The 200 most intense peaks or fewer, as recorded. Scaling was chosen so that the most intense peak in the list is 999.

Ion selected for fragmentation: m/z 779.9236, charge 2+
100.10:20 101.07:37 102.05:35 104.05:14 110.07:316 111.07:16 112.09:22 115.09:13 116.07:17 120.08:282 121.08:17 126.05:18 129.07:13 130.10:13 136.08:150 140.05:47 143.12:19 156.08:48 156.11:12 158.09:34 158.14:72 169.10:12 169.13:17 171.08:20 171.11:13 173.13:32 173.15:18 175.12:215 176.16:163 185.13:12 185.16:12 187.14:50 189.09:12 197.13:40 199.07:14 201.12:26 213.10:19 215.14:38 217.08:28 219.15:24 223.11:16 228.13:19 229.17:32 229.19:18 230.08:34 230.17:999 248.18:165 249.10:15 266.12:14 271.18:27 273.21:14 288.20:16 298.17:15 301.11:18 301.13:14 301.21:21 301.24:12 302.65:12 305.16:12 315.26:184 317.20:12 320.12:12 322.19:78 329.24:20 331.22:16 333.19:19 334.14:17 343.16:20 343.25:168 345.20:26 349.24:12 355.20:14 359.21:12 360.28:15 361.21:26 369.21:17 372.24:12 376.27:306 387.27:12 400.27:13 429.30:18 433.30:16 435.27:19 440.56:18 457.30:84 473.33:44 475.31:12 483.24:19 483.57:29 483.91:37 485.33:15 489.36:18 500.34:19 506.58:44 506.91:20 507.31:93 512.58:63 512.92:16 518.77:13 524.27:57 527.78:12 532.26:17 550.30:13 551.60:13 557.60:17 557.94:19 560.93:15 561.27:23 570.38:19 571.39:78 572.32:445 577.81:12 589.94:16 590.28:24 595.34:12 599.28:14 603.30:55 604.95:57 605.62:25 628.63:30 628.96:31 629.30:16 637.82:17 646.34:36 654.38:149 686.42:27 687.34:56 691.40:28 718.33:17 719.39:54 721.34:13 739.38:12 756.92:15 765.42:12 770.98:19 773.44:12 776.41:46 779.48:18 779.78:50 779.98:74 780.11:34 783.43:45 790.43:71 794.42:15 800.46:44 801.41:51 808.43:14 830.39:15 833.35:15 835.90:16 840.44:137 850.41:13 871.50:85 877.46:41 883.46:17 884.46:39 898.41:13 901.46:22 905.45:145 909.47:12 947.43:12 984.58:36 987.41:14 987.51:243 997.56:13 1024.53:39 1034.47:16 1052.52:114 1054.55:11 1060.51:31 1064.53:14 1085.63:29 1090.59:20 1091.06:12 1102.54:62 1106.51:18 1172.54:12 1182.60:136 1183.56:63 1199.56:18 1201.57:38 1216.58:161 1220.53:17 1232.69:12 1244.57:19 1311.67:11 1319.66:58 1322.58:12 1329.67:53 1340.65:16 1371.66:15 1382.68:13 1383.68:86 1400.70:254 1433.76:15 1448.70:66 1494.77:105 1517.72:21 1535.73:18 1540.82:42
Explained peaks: y1 +K(+229.16) (376.27), y2 +M (507.31), y3 +F (654.38), y4 +E (783.43), y5 +G (840.44), y6 +F (987.51), y7 +D (1102.54), y8 +N (1216.58), b1 +(+229.16)-I (343.25), b2 +N (457.30), b3 +D (572.32), b4 +F (719.39), b5 +G (776.41), b6 +E (905.45), b7 +F (1052.52), b8 +M (1183.56), y4-H2O (765.42), y8-NH3 (1199.56), a1 (315.26), a2 (429.30), a4 (691.40), a6 (877.46), a7 (1024.53), internal-DFG (320.12), internal-FGE (334.14), imm(E) (102.05), imm(M) (104.05), imm(F) (120.08), cleaved tag (230.17), imm(F) 13C (121.08)
Top hit: (+229.16)-INDFGEFMK(+229.16)
Estimated probability: 99%
Monoisotopic mass: 1557.8267 Da | Precursor mass error: +3.8 ppm | Matched intensity: 42% | Cleavages seen: 8 of 8 | Species: Nematostella vectensis | Observed mass: 1557.833 Da | Stretches of unproven order: none

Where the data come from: The sample comes from Nematostella vectensis. Experimental condition: material: decellularized mesoglea (extracellular matrix). Enzyme: trypsin. The instrument used was Q Exactive.